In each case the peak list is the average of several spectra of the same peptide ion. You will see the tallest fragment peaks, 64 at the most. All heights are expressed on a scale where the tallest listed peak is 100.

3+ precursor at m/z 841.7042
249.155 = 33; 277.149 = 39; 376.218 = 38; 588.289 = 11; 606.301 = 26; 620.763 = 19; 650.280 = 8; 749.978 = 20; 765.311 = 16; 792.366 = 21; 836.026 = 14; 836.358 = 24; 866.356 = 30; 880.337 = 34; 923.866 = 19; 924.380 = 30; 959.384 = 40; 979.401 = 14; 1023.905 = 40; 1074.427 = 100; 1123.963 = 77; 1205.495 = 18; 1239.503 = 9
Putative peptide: LYVTEADPEHEPYVDDTNMER
Confidence in the match: 99%
Other contenders: none close
Calculated monoisotopic mass: 2522.0907 Da; Cleavages seen: 12 of 20
Assignments: 249.155 a2, 277.149 b2, 376.218 b3, 588.289 b5-H2O, 606.301 b5, 650.280 y5, 765.311 y6, 792.366 b7, 836.026 p-NH3+++, 836.358 p-NH3+++ M+1, 866.356 y14++, 880.337 y7, 923.866 y15++, 924.380 y15++ M+1, 959.384 y16++, 979.401 y8, 1023.905 y17++, 1074.427 y18++, 1123.963 y19++, 1205.495 y20++, 1239.503 y10

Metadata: Material from Zea mays was analysed. The method of fragmentation was CID.